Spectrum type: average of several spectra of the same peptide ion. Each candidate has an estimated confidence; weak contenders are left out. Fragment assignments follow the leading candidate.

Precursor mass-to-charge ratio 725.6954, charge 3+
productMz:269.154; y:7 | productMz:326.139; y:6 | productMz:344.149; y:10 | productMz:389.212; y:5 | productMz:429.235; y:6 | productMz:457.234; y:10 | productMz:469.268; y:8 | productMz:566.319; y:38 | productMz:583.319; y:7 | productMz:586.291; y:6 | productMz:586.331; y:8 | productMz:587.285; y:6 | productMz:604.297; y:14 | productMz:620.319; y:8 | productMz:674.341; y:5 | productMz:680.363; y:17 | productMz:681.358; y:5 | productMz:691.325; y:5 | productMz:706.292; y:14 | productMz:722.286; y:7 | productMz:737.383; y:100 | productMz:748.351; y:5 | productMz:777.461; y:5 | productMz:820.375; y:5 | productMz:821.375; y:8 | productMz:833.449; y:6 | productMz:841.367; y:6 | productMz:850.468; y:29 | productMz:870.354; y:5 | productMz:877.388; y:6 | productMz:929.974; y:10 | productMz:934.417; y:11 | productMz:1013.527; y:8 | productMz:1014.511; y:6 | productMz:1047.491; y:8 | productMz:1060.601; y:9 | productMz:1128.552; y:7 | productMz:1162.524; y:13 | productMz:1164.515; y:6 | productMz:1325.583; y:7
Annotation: y2 +IH = 269.154, y4 +SL = 469.268, y5 +P = 566.319, y6 +N = 680.363, y7 +G = 737.383, y8 +L = 850.468, y9 +Y = 1013.527, y10 +D = 1128.552, b4 = 344.149, b5 +I = 457.234, b6 +F = 604.297, b7 +S = 691.325, b8 +E = 820.375, b9 +G = 877.388, b10 +G = 934.417, b11 +L = 1047.491, b12 +D = 1162.524, b13 +Y = 1325.583, y8-NH3 = 833.449, b4-H2O = 326.139, b6-H2O = 586.291, b6-NH3 = 587.285, a5 = 429.235, internal-QIF = 389.212, y6 iso1 = 681.358
Potential peptides: {"AGSQIFSEGGLDYLGNPSLIH": 0.99}
Modified residues: none
Molecular formula: C97H147N25O32
Theoretical neutral mass: 2174.0644 Da
Matched intensity: 76%
Bond coverage: 15 of 20

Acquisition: Sample origin: Zea mays. MS2 fragmentation method: CID.